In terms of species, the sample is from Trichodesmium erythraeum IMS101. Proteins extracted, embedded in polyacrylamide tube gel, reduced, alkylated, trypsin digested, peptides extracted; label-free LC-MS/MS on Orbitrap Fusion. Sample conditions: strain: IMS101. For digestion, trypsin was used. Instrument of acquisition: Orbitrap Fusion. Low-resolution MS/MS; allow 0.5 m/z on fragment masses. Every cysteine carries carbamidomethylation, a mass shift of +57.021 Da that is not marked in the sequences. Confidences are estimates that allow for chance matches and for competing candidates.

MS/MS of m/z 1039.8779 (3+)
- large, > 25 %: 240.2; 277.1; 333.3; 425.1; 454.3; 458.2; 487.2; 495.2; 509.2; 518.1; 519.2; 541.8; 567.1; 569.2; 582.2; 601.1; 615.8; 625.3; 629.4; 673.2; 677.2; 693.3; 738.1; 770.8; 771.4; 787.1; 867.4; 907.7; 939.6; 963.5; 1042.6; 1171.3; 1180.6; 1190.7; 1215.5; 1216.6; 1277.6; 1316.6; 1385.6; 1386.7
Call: LPPTQAEPLSPYGPGNLAVFEYFLPMIR (prob. 60%)
Matched peaks:
629.4 y5
867.4 b17++
939.6 y7
1042.6 y18++
1215.5 y9
1216.6 y9 13C
1385.6 y11